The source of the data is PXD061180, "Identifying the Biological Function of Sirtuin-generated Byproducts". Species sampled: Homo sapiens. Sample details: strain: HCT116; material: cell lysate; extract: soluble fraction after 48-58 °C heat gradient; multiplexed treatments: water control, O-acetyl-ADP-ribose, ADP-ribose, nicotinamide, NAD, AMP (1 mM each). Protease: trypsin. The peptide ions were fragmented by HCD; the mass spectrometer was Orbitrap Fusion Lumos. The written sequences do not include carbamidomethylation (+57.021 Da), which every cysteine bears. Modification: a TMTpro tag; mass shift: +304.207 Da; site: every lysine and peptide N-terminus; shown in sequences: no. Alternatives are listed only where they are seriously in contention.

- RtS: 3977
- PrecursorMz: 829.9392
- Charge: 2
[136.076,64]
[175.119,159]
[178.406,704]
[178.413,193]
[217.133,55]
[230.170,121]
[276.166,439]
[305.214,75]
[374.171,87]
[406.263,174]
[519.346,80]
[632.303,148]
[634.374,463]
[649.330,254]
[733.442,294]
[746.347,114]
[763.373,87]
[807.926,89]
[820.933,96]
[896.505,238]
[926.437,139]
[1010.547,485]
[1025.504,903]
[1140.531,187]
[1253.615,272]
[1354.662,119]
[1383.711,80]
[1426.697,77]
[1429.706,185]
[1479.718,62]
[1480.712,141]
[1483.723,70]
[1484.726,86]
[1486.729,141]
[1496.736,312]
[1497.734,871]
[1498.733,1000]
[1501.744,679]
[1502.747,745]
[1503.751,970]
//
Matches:
- TLDVYNPFETR (secure)
Molecular formula: C69[13C]7H116N16[15N]2O23; Calculated monoisotopic mass: 1657.8636 Da; Precursor error: +0.1 ppm; Backbone bonds with an ion: 8 of 10; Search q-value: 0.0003; Measured neutral mass: 1657.864 Da; Cleavage: one end was not made by the enzyme; Order taken from the database: P7-E9
Ions assigned:
ion	m/z
y8	1025.504
b6	1010.547
b3	634.374
y2	276.166
b4	733.442
y10	1253.615
y5	649.330
b5	896.505
y9	1140.531
b1	406.263
y1	175.119
y5-NH3	632.303
y7	926.437
y6-NH3	746.347
prec-H2O 2+	820.933
y6	763.373
int(PFE)	374.171
b2	519.346
b9	1383.711
cleaved tag	305.214
Imm-Y	136.076